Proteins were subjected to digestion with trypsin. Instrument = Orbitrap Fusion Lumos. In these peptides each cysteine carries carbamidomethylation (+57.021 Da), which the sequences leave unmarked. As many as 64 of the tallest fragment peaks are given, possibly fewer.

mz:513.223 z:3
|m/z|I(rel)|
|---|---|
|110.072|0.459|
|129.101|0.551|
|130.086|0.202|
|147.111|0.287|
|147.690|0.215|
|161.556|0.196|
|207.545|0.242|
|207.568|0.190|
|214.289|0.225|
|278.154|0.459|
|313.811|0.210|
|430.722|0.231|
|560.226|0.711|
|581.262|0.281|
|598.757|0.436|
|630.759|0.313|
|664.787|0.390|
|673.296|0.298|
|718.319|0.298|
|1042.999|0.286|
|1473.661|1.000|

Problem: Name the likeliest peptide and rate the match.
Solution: CRNEIM(ox)HSSEMK - firm, 99%

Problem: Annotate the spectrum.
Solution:
560.226  b4+
129.101  y1-H2O+
110.072  immonium H
278.154  y2+
630.759  b10++
718.319  y6+
147.111  y1+
581.262  y5+
130.086  y1-NH3+

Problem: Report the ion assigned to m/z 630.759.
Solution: m/z 630.759 corresponds to b10++, i.e. the first 10 residues (CRNEIMHSSE), charge 2+.

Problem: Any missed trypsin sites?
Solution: 1, C-terminal to R2.

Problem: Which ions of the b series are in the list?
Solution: b4 and b10.

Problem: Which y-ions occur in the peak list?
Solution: y1, y2, y5 and y6.